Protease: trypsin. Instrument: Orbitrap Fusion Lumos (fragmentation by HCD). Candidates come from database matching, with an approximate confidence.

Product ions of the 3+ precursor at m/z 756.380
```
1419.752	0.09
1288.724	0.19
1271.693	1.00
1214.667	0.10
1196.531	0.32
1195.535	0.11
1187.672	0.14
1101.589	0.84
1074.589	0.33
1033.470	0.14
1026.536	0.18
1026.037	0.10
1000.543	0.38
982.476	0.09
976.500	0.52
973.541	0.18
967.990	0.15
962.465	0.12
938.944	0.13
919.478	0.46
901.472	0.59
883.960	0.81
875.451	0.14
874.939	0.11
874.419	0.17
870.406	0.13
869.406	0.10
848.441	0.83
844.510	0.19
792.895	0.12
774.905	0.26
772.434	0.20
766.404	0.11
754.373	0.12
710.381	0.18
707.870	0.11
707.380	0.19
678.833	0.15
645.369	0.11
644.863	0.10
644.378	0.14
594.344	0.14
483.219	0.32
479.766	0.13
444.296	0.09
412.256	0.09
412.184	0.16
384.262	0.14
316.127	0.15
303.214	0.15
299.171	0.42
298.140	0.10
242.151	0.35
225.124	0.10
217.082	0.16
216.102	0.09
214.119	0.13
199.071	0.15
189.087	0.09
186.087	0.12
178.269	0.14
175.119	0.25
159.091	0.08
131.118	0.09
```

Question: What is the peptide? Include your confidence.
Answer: ESVNAAFEMTLTEGNKLEKR
Estimated confidence: 0.99

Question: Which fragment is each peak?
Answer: {"y11-NH3": 1271.693, "y14++": 848.441, "y15++": 883.960, "y17++": 976.500, "y16++": 919.478, "y9": 1074.589, "b5-H2O": 483.219, "y13++": 774.905, "y1": 175.119, "y11": 1288.724, "y18++ isotope": 1026.536, "y8": 973.541, "y12++": 710.381, "b4-H2O": 412.184, "b2": 217.082, "y2": 303.214, "b2-H2O": 199.071, "y17-NH3++": 967.990, "y15-NH3++": 875.451, "y10++": 594.344, "y10": 1187.672, "internal-VN": 214.119, "internal-NA": 186.087, "y11++ isotope": 645.369, "y11++": 644.863, "b3-H2O": 298.140, "y18++": 1026.037, "a2": 189.087, "y12": 1419.752}
Likely co-fragmented peptide: IQGLTVEQAEAVVR, 2+, precursor 756.92. Ions: b2 242.151, b3 299.171, b4 412.256, y4 444.296, y7 772.434, y8 901.472, y9 1000.543, y10 1101.589, y11 1214.667